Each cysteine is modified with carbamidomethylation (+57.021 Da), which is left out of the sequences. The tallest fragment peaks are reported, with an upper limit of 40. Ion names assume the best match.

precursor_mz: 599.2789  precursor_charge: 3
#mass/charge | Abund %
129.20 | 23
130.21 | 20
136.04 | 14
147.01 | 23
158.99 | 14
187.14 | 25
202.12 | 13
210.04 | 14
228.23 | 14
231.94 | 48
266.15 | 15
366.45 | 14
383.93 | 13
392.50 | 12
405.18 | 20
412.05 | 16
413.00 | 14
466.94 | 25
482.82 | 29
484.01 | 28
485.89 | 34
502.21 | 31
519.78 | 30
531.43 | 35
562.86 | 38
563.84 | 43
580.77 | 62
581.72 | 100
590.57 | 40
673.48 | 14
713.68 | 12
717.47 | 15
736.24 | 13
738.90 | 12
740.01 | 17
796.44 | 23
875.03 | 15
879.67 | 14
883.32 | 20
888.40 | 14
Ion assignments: 129.20 (y1-18), 147.01 (y1), 158.99 (imm. W)
Possible peptides:
  QCNFFQWAENGPGIK, 0.50
  something unlisted, 0.50
Measured neutral mass: 1794.815 Da

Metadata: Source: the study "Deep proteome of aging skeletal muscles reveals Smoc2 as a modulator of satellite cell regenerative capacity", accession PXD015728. Sample: Homo sapiens. Protein cleavage by trypsin. Acquisition instrument: Orbitrap Fusion Lumos. MS2 resolution: low (0.5 m/z tolerance).